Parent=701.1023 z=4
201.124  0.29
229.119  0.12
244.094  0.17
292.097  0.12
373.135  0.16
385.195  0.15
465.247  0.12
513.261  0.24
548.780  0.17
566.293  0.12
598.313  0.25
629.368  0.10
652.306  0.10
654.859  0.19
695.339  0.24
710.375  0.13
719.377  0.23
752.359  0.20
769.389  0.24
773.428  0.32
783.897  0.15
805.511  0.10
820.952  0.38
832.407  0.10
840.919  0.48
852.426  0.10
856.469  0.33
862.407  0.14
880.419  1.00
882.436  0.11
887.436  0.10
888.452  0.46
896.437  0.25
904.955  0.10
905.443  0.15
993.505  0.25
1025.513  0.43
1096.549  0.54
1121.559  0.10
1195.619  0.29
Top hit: DLVHTEGQLQNEEIVAHDGSATYLR[Label:13C(6)] (99%)
Chemical formula: C113[13C]6H187N35O43
Calculated monoisotopic mass: 2800.3723 Da
Precursor error: +2.8 ppm
From protein: Intraflagellar transport protein 25 homolog (IFT25, Q9Y547)
Location: 92-116
Taxon: Homo sapiens
Observed mass: 2800.380 Da
Fragment assignments:
201.124  0.29 = a2+
229.119  0.12 = b2+
244.094  0.17 = int. NE
292.097  0.12 = unassigned
373.135  0.16 = int. NEE
385.195  0.15 = unassigned
465.247  0.12 = b4+
513.261  0.24 = y9++
548.780  0.17 = y10++
566.293  0.12 = b5+
598.313  0.25 = y11++
629.368  0.10 = y5+
652.306  0.10 = unassigned
654.859  0.19 = y12++
695.339  0.24 = b6+
710.375  0.13 = y13-H2O++
719.377  0.23 = y13++
752.359  0.20 = b7+
769.389  0.24 = unassigned
773.428  0.32 = y7+
783.897  0.15 = y14++
805.511  0.10 = unassigned
820.952  0.38 = unassigned
832.407  0.10 = y15-NH3++
840.919  0.48 = y15++
852.426  0.10 = a8+
856.469  0.33 = unassigned
862.407  0.14 = b8-H2O+
880.419  1.00 = b8+
882.436  0.11 = unassigned
887.436  0.10 = unassigned
888.452  0.46 = y8+
896.437  0.25 = y16-NH3++
904.955  0.10 = y16++
905.443  0.15 = unassigned
993.505  0.25 = b9+
1025.513  0.43 = y9+
1096.549  0.54 = y10+
1121.559  0.10 = b10+
1195.619  0.29 = y11+

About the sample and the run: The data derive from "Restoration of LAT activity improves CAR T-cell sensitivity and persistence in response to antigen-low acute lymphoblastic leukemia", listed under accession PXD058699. The sample analysed here came from Homo sapiens. Cleaved with trypsin. Tandem mass spectra were obtained on Q Exactive HF-X by means of HCD fragmentation.